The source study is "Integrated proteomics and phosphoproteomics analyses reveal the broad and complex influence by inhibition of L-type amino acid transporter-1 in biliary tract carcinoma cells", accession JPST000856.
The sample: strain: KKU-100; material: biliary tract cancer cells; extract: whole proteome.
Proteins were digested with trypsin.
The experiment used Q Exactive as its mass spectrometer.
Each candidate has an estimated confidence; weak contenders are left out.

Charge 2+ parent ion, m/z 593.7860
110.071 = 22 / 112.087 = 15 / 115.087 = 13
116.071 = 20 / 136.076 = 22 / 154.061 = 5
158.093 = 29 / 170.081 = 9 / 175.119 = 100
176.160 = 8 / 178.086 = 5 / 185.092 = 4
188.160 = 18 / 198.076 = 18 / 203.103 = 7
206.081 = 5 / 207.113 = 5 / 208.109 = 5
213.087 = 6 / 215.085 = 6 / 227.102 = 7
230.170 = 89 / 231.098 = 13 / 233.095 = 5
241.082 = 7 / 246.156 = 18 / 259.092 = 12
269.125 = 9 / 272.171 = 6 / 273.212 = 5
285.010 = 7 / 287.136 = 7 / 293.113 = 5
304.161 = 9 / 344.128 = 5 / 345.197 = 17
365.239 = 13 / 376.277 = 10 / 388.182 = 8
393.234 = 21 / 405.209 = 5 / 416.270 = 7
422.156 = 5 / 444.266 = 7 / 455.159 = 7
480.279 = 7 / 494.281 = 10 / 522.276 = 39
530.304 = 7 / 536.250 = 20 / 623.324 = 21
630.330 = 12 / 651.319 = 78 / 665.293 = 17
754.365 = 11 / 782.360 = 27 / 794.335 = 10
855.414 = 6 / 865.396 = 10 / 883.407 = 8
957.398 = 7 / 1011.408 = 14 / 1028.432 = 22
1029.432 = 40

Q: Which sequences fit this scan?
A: (+229.16)-YEEMTER
Confidence: confident

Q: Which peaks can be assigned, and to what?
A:
| m/z | ion |
|---|---|
| 175.119 | y(1) |
| 304.161 | y(2) |
| 405.209 | y(3) |
| 536.250 | y(4) |
| 665.293 | y(5) |
| 794.335 | y(6) |
| 393.234 | b(1) |
| 522.276 | b(2) |
| 651.319 | b(3) |
| 782.360 | b(4) |
| 883.407 | b(5) |
| 158.093 | y(1)-NH3 |
| 287.136 | y(2)-NH3 |
| 388.182 | y(3)-NH3 |
| 865.396 | b(5)-H2O |
| 365.239 | a(1) |
| 494.281 | a(2) |
| 623.324 | a(3) |
| 754.365 | a(4) |
| 855.414 | a(5) |
| 203.103 | internal TE-CO |
| 213.087 | internal TE-H2O |
| 215.085 | internal MT-H2O |
| 231.098 | internal TE |
| 233.095 | internal MT |
| 241.082 | internal EE-H2O |
| 259.092 | internal EE |
| 112.087 | Imm-R-NH3 |
| 136.076 | Imm-Y |
| 230.170 | intact tag |

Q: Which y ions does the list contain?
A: y1, y2, y3, y4, y5 and y6.

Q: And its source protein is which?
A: Kelch-like protein 42 (KLHL42, Q9P2K6), residues 222 to 228.